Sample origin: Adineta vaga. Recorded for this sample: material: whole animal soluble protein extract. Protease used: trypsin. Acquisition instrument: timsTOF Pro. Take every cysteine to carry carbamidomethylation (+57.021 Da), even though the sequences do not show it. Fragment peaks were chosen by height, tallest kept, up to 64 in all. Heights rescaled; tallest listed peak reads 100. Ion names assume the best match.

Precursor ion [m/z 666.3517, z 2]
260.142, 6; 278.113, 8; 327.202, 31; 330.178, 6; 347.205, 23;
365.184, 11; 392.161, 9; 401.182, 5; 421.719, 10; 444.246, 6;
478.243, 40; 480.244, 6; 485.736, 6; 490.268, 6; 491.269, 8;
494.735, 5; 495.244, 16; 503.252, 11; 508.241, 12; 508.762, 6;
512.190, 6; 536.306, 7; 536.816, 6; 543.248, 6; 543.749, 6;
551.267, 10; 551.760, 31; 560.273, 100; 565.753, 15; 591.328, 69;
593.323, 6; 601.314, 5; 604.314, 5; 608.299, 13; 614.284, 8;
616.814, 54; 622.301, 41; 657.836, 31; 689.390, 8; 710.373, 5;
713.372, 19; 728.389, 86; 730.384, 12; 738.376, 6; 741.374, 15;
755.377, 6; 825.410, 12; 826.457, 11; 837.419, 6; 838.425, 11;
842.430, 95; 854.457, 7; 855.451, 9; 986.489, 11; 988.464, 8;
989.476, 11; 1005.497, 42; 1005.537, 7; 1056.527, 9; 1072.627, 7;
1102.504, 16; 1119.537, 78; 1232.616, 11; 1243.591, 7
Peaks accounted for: 347.205 is y3; 478.243 is y4; 591.328 is y5; 728.389 is y6; 842.430 is y7; 421.719 is y7(2+); 1005.497 is y8; 503.252 is y8(2+); 1119.537 is y9; 560.273 is y9(2+); 1232.616 is y10; 616.814 is y10(2+); 327.202 is b3; 490.268 is b4; 604.314 is b5; 741.374 is b6; 854.457 is b7; 1056.527 is b9; 330.178 is y3-NH3; 710.373 is y6-H2O; 825.410 is y7-NH3; 988.464 is y8-NH3; 494.735 is y8-NH3(2+); 1102.504 is y9-NH3; 551.267 is y9-H2O(2+); 551.760 is y9-NH3(2+); 608.299 is y10-NH3(2+); 837.419 is b7-NH3; 713.372 is a6; 826.457 is a7; 657.836 is precursor-NH3(2+); 278.113 is internal-NY
Top hit: VINYNHLMATR - almost certain
Modifications: none; Precursor mass error: +5.4 ppm; Bond coverage: 9 of 10; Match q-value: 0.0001